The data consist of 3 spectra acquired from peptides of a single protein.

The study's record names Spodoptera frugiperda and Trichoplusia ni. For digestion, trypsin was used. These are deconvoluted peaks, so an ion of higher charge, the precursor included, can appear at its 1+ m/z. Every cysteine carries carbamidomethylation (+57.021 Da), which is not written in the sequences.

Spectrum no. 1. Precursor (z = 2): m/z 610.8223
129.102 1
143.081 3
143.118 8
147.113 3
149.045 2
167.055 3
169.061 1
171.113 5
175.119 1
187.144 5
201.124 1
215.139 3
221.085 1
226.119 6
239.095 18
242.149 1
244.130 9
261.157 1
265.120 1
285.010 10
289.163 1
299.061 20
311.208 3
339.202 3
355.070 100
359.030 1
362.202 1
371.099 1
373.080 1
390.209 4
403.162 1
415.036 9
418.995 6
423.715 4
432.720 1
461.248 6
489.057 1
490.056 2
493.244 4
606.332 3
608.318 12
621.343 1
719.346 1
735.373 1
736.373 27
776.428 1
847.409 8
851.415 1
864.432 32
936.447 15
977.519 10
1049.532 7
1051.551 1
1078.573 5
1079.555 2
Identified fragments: y1 +R = 175.119; y2 +N = 289.163; y3 +T = 390.209; y4 +A = 461.248; y5 +F = 608.318; y6 +Q = 736.373; y7 +Q = 864.432; y7++ = 432.720; y8 +L = 977.519; y9 +T = 1078.573; b2 +AA = 143.081; b3 +T = 244.130; y6-NH3 = 719.346; y7-NH3 = 847.409; y7-H2O++ = 423.715; b3-H2O = 226.119; b4-H2O = 339.202
First choice: AATLQQFATNR, confident, 99%

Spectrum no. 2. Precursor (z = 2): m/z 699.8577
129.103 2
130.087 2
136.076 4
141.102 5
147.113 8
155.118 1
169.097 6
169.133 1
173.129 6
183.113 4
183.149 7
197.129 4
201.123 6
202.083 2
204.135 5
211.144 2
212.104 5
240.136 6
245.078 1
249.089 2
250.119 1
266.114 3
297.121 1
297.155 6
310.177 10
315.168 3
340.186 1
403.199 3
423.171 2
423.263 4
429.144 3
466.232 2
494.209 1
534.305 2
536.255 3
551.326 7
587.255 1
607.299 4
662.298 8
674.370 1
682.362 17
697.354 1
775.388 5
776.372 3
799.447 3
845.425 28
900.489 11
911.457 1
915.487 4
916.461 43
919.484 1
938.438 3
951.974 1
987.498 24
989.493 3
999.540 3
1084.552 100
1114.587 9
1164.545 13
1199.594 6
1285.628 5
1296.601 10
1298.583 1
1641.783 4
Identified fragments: y1 +K = 147.113; y2 +Y = 310.177; y3 +L = 423.263; y5 +MQ = 682.362; y6 +Y = 845.425; y7 +A = 916.461; y8 +A = 987.498; y9 +P = 1084.552; y11 +SN = 1285.628; b2 +LS = 201.123; b3 +N = 315.168; y1-H2O = 129.103; y1-NH3 = 130.087; b2-H2O = 183.113; b3-H2O = 297.155; b5-NH3 = 466.232; a2 = 173.129; PA-CO internal = 141.102; PA internal = 169.097; SN internal = 202.083; NP internal = 212.104; PAA internal = 240.136; PAAY internal = 403.199; YMQ internal = 423.171; AYMQ internal = 494.209; YMQL internal = 536.255; PAAYMQ internal = 662.298; imm(Y) = 136.076
First choice: LSNPAAYMQLYK, confident, 99%

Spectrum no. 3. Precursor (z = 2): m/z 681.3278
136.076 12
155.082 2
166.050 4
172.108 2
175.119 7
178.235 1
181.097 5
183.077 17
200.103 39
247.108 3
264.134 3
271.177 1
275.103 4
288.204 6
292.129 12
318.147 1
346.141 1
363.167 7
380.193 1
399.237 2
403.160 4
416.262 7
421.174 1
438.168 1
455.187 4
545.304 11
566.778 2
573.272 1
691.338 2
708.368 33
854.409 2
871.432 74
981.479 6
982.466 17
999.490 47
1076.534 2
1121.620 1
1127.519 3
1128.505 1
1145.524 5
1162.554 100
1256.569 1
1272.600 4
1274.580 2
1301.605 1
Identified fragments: y1 +R = 175.119; y2 +L = 288.204; y3 +Q = 416.262; y4 +E = 545.304; y5 +Y = 708.368; y6 +Y = 871.432; y7 +Q = 999.490; y8 +Y = 1162.554; b2 +AQ = 200.103; b3 +Y = 363.167; y2-NH3 = 271.177; y3-NH3 = 399.237; y5-NH3 = 691.338; y6-NH3 = 854.409; y7-H2O = 981.479; y7-NH3 = 982.466; y8-NH3 = 1145.524; y8-NH3++ = 573.272; y9-H2O = 1272.600; b2-NH3 = 183.077; b3-NH3 = 346.141; a2 = 172.108; QY-CO internal = 264.134; QY internal = 292.129; YEQ-H2O internal = 403.160; YEQ internal = 421.174; imm(Y) = 136.076
First choice: AQYQYYEQLR, confident, 99%

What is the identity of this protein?
Protein transport protein sec16 (LOC113494061, A0A7E5VI51, Trichoplusia ni).